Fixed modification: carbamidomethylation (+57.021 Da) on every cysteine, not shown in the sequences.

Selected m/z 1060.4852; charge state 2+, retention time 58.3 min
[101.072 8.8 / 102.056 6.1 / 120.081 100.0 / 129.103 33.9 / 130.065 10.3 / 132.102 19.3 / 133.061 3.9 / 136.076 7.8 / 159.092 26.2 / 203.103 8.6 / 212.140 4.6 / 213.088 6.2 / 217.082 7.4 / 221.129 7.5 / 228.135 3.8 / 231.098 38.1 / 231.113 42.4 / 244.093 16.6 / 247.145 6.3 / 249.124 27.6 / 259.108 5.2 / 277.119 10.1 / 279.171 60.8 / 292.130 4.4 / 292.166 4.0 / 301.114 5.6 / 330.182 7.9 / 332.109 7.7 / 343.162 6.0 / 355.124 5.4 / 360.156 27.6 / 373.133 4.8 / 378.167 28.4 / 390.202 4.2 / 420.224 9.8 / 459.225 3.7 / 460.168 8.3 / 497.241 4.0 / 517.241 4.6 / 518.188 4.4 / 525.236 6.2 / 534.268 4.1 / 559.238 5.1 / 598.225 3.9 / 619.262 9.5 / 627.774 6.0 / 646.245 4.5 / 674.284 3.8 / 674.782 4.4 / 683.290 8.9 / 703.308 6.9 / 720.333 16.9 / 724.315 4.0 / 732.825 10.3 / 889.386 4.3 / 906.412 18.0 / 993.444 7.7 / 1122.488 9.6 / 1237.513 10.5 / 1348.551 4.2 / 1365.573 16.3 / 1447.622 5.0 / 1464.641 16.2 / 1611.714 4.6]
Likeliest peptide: KYQNGEWSEDQVFTEFL
Est. probability: 99%
Calculated mass: 2118.9535 Da; Mass error: +1.1 ppm; Share of listed intensity explained: 89%; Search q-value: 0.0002; Stretches of unproven order: K1-Y2, G5-E6, T14-E15
Annotated peaks:
[101.072 8.8 imm Q / 102.056 6.1 imm E / 120.081 100.0 imm F / 129.103 33.9 none / 130.065 10.3 none / 132.102 19.3 y1 / 133.061 3.9 none / 136.076 7.8 imm Y / 159.092 26.2 imm W / 203.103 8.6 internal TE-CO / 212.140 4.6 none / 213.088 6.2 internal TE-H2O / 217.082 7.4 internal SE / 221.129 7.5 internal FT-CO / 228.135 3.8 internal QV / 231.098 38.1 internal TE / 231.113 42.4 internal FT-H2O / 244.093 16.6 internal DQ / 247.145 6.3 internal VF / 249.124 27.6 internal FT / 259.108 5.2 internal EF-H2O / 277.119 10.1 internal EF / 279.171 60.8 y2 / 292.130 4.4 internal YQ / 292.166 4.0 b2 / 301.114 5.6 internal NGE / 330.182 7.9 none / 332.109 7.7 internal SED / 343.162 6.0 internal DQV / 355.124 5.4 internal EDQ-H2O / 360.156 27.6 internal FTE-H2O / 373.133 4.8 internal EDQ / 378.167 28.4 internal FTE / 390.202 4.2 y3-H2O / 420.224 9.8 b3 / 459.225 3.7 none / 460.168 8.3 internal SEDQ / 497.241 4.0 none / 517.241 4.6 b4-NH3 / 518.188 4.4 internal WSED / 525.236 6.2 internal FTEF / 534.268 4.1 b4 / 559.238 5.1 none / 598.225 3.9 none / 619.262 9.5 b10^2 / 627.774 6.0 none / 646.245 4.5 none / 674.284 3.8 b11-H2O^2 / 674.782 4.4 b11-NH3^2 / 683.290 8.9 b11^2 / 703.308 6.9 b6-NH3 / 720.333 16.9 b6 / 724.315 4.0 b12-NH3^2 / 732.825 10.3 b12^2 / 889.386 4.3 b7-NH3 / 906.412 18.0 b7 / 993.444 7.7 b8 / 1122.488 9.6 b9 / 1237.513 10.5 b10 / 1348.551 4.2 b11-NH3 / 1365.573 16.3 b11 / 1447.622 5.0 b12-NH3 / 1464.641 16.2 b12 / 1611.714 4.6 b13]

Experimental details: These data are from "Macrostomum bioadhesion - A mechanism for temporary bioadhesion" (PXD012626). Organism: Macrostomum lignano. Sample conditions: strain: DV1; material: tail tissue; extract: deglycosylated. Cleaved with Lys-N. Run on Q Exactive, fragmented with HCD.